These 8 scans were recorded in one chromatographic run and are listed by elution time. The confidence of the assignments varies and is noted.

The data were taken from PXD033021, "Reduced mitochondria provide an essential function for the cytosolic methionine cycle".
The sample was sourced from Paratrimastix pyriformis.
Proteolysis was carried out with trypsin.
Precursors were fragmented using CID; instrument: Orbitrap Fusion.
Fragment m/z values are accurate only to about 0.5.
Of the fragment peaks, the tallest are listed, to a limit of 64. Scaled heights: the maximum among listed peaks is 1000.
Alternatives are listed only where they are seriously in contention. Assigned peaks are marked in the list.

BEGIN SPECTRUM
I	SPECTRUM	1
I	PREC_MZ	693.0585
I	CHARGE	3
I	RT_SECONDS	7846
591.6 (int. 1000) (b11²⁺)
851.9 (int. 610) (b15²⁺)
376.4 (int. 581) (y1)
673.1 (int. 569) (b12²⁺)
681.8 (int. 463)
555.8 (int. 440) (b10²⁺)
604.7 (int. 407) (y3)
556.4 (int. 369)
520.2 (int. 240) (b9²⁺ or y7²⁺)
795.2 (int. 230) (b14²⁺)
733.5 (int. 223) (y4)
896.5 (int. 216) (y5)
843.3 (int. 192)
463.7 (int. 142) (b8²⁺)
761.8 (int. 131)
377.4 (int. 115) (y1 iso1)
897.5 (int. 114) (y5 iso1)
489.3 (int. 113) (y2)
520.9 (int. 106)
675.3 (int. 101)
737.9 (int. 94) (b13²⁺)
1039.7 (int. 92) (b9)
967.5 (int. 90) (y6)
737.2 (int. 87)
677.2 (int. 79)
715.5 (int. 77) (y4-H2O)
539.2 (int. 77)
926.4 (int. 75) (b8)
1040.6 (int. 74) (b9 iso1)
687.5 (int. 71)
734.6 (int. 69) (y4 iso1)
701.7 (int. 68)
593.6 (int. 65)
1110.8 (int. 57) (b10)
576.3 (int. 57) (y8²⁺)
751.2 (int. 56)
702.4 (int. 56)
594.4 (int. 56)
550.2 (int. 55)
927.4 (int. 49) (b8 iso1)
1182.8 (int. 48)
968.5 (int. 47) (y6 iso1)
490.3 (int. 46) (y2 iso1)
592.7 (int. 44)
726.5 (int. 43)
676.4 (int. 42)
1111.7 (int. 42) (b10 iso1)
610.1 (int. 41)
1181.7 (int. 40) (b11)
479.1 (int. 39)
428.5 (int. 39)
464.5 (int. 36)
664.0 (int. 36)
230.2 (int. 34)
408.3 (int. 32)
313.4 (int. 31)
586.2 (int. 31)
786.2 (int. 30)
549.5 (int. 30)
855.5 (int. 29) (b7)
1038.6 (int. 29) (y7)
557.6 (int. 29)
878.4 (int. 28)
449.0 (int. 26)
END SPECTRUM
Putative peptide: [TMT6plex]-GITADPAALAAYEDLK[TMT6plex]
Probability correct: 0.99
Explained intensity: 69% | Precursor neutral mass: 2076.154 Da | Termini: one end was not made by the enzyme | Residues whose order the peaks leave open: G1-A7

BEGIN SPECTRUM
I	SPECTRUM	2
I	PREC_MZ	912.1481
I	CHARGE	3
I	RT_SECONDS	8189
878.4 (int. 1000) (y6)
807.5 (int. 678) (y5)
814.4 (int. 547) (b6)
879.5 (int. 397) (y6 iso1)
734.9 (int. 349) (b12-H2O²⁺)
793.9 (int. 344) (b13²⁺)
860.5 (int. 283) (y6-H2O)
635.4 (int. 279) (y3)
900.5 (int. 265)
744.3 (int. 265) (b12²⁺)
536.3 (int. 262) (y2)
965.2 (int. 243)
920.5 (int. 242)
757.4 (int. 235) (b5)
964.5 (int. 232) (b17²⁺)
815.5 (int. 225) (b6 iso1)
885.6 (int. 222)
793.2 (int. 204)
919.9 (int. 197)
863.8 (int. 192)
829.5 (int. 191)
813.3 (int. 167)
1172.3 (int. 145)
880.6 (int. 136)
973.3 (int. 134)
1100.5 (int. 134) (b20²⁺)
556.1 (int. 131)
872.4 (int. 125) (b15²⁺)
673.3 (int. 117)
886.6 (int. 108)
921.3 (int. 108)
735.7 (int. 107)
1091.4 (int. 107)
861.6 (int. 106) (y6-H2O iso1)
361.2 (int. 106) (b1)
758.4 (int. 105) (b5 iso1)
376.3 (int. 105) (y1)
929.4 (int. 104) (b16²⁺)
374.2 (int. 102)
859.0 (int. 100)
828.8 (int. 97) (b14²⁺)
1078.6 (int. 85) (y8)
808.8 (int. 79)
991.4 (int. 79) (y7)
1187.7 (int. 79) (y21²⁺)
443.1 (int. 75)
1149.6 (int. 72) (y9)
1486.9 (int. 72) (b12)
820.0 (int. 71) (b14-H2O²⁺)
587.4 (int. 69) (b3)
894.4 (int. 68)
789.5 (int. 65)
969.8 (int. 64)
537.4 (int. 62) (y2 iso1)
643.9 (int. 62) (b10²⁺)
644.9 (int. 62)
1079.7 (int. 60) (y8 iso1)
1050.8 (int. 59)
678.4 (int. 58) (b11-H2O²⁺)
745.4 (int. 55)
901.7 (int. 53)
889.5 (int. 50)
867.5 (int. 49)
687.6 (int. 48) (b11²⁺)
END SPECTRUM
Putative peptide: [TMT6plex]-MPEAVGVPM[Oxidation]ESIVASIAN[Deamidated]GVC[Carbamidomethyl]K[TMT6plex]
Probability correct: 0.95
Explained intensity: 64% | Precursor neutral mass: 2733.422 Da | Residues whose order the peaks leave open: P2-E3, A4-V5, V7-E10, N18-G19

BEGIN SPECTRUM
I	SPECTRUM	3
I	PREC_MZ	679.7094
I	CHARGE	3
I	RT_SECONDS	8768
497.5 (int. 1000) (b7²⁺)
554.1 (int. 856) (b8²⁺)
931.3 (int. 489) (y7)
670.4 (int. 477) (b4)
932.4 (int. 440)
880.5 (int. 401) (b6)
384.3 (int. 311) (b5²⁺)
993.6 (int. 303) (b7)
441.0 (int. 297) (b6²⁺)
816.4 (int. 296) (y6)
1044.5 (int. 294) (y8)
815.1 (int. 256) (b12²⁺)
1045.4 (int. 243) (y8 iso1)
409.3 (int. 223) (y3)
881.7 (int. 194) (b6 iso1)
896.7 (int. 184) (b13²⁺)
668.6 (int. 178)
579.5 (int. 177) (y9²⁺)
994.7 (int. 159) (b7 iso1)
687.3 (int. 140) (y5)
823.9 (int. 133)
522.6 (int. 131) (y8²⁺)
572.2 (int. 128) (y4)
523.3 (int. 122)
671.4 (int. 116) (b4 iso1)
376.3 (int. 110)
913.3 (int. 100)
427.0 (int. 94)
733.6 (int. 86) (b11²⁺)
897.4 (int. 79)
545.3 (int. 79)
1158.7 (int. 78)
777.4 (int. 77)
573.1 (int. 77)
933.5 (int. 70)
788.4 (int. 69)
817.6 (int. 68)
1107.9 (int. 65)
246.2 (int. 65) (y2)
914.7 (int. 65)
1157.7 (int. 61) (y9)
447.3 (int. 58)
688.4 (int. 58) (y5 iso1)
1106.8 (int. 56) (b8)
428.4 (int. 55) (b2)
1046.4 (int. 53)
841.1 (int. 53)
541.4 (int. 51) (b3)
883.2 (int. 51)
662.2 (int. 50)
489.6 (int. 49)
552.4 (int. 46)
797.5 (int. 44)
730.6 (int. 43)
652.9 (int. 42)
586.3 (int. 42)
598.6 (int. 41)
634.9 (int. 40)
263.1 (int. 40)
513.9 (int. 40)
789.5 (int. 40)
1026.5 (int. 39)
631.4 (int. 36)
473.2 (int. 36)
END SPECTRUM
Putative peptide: [TMT6plex]-VVIEPLLIDEDYYAR
Probability correct: 0.99
Explained intensity: 72% | Precursor neutral mass: 2036.106 Da | Termini: one end was not made by the enzyme | Residues whose order the peaks leave open: V1-V2, A14-R15

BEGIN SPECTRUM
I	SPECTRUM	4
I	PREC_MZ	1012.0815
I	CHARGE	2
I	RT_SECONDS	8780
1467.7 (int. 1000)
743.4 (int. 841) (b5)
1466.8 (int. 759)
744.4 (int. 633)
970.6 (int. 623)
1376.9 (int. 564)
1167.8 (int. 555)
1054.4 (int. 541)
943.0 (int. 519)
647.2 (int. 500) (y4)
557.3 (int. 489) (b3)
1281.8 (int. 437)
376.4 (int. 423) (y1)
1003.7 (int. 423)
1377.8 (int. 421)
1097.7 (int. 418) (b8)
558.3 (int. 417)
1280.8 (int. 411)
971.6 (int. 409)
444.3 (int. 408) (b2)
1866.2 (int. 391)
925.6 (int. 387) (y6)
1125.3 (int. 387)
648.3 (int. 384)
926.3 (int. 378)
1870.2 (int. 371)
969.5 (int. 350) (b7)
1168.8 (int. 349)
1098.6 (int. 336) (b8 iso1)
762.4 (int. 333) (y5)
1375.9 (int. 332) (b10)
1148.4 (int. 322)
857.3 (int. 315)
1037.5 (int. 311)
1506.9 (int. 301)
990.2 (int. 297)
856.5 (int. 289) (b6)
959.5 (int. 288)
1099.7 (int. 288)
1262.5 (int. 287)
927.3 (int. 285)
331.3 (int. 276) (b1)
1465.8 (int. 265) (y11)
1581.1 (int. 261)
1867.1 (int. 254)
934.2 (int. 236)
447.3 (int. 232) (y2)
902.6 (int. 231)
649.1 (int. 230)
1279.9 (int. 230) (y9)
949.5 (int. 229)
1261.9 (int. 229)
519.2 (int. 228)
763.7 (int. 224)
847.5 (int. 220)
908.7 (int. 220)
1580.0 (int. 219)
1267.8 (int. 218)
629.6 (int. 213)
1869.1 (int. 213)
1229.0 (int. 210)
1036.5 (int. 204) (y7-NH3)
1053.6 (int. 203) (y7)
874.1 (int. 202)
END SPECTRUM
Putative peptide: [TMT6plex]-TLIGELLQYDEAAK[TMT6plex] as its M+1 isotope
Probability correct: 0.95
Explained intensity: 28% | Precursor neutral mass: 2022.148 Da (M+1 peak) | Residues whose order the peaks leave open: G4-E5, E11-A12

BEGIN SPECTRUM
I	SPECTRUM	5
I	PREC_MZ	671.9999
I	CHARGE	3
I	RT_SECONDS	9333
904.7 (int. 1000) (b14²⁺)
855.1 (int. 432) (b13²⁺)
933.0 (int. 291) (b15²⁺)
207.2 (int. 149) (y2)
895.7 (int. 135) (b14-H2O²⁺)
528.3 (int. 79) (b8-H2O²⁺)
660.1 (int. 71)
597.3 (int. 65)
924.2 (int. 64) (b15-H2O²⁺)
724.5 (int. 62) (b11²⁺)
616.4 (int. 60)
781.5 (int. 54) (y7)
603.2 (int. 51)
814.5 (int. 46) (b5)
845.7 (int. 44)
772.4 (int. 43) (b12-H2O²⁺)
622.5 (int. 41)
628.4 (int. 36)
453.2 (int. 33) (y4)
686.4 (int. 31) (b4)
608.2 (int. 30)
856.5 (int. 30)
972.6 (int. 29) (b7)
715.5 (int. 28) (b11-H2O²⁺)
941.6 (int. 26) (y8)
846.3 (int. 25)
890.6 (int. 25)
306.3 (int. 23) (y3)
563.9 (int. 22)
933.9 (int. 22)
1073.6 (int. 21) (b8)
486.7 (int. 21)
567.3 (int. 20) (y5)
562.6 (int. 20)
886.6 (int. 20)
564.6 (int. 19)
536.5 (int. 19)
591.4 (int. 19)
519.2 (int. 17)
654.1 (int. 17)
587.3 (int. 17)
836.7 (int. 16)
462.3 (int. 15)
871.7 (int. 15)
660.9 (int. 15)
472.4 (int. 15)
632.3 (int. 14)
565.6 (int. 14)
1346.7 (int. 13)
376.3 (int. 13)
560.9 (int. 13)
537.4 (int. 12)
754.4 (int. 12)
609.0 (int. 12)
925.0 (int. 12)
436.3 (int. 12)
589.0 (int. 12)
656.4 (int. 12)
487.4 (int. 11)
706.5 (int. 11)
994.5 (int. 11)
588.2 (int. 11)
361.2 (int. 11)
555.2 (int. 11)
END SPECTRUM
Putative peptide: [TMT6plex]-IEDVQGTTC[Carbamidomethyl]LTNFVGM
Probability correct: 0.90
Explained intensity: 72% | Precursor neutral mass: 2012.978 Da | Termini: one end was not made by the enzyme | Residues whose order the peaks leave open: I1-V4, G6-T7, L10-T11

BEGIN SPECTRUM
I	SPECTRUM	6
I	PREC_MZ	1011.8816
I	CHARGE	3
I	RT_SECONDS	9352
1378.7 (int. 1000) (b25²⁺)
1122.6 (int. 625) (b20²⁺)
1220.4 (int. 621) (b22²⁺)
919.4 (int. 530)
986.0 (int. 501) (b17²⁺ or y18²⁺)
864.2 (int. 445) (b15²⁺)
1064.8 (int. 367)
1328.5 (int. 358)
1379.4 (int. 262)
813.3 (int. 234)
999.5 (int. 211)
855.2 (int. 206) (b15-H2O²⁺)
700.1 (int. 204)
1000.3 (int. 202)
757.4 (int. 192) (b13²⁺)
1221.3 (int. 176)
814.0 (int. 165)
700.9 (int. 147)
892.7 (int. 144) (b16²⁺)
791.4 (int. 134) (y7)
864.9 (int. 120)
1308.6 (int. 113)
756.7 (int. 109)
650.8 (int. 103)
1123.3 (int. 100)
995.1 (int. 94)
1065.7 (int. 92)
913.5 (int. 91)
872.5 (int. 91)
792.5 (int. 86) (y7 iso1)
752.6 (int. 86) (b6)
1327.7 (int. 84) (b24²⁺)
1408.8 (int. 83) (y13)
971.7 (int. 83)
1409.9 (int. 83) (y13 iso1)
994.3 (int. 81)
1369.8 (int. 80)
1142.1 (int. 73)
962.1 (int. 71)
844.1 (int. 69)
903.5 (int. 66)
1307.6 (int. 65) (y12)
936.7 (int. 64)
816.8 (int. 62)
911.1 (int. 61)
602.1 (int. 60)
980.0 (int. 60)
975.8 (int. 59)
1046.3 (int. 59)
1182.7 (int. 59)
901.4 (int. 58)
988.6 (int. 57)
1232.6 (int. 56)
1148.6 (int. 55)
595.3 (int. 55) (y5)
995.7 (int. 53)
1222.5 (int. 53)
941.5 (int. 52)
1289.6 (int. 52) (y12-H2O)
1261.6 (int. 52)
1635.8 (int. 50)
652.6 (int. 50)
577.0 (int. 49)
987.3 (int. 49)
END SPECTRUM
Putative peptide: [TMT6plex]-GIAPALPTNHVVLLTGWGTDPVTNTPY
Probability correct: 0.99
Explained intensity: 45% | Precursor neutral mass: 3032.623 Da | Termini: one end was not made by the enzyme | Residues whose order the peaks leave open: G1-L6, P7-L13, W17-D20, P21-V22, T23-N24, P26-Y27

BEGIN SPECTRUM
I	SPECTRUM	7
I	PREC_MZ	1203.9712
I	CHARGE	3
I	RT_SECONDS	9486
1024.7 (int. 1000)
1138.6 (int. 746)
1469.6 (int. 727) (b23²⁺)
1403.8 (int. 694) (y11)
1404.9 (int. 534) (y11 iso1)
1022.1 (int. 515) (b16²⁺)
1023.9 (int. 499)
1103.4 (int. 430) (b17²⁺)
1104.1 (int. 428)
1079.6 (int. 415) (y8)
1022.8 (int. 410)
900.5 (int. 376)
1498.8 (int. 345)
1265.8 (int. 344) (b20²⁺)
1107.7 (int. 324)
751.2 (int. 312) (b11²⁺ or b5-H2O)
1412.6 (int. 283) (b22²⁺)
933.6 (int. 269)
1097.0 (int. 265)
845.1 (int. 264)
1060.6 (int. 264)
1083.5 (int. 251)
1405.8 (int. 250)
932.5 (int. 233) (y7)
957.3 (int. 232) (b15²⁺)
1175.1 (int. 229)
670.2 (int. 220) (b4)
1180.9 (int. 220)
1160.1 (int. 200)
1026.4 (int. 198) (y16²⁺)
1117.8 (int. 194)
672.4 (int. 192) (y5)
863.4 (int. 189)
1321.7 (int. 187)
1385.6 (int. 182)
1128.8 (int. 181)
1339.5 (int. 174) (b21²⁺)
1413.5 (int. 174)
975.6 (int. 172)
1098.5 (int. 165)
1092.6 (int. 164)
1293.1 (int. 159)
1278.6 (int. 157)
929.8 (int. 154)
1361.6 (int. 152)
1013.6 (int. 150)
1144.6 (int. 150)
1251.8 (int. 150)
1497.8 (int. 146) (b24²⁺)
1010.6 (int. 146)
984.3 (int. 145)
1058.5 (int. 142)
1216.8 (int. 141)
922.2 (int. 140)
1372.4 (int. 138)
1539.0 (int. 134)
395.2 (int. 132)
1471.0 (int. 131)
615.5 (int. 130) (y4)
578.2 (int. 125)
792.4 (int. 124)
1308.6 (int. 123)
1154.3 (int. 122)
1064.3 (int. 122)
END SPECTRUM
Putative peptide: [TMT6plex]-MHGDVLTPYEQ[Deamidated]GEILEYPQVFFLGPAAK[TMT6plex] as its M+1 isotope
Probability correct: 0.75
Competing matches: [TMT6plex]-MHGDVLTPYEQGEILEYPQVFFLGPAAK[TMT6plex] as its M+2 isotope (0.10)
Precursor neutral mass: 3608.892 Da (M+1 peak)

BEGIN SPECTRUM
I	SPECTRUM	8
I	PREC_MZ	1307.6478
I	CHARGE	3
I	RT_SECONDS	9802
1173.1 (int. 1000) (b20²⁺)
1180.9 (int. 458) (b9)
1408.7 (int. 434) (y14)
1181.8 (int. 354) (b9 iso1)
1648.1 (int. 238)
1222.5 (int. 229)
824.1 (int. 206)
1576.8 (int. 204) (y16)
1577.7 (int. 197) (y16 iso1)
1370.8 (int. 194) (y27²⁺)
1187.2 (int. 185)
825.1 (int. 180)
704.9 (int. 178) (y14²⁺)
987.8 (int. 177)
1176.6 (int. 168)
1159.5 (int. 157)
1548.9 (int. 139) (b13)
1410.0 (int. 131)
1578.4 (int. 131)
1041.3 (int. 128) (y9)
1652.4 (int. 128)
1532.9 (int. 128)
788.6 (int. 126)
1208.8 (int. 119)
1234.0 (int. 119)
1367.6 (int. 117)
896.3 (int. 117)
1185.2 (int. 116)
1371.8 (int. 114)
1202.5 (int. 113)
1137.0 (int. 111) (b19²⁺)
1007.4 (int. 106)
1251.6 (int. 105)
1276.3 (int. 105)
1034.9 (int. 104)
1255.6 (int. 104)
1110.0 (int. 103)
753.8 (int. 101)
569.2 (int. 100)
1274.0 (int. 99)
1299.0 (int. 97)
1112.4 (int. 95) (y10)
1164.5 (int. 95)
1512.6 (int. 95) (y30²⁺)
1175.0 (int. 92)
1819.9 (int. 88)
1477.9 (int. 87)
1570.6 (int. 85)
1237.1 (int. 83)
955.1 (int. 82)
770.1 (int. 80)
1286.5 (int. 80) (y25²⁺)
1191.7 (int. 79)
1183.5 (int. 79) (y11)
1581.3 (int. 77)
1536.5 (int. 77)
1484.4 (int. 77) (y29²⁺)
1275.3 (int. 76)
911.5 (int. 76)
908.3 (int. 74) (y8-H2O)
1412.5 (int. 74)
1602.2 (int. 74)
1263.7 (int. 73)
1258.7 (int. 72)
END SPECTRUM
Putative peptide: [TMT6plex]-ILILTLGNIPAAESYC[Carbamidomethyl]AENAPAPGAAADGDSDDVYR as its M+1 isotope
Probability correct: 0.90
Explained intensity: 42% | Precursor neutral mass: 3919.922 Da (M+1 peak) | Residues whose order the peaks leave open: I1-L6, N8-I9, P10-A11, A12-E13, S14-N19, P21-A22, P23-A25, D28-R36